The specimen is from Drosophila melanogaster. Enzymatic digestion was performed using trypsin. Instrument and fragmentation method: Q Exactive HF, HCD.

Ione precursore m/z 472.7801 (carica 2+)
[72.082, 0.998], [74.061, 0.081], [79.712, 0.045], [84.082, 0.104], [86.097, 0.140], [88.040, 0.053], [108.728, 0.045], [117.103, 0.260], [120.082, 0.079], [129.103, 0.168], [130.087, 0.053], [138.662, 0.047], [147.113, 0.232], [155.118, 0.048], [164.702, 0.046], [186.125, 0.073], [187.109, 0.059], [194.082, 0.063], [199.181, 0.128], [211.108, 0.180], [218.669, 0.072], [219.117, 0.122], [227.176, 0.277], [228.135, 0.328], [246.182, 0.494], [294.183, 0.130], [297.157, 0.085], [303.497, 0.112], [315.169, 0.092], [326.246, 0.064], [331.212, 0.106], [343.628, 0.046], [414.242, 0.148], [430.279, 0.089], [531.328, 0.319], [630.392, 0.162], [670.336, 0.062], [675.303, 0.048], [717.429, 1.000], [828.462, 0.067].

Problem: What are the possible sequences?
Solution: VQSVTVVGR
Chance of being right: 0.99
Alternative assignments: none

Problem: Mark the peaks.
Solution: 331.212 y3; 430.279 y4; 531.328 y5; 630.392 y6; 717.429 y7; 228.135 b2; 315.169 b3; 414.242 b4; 828.462 y8-NH3; 211.108 b2-NH3; 297.157 b3-H2O; 187.109 SV internal; 72.082 immonium V; 74.061 immonium T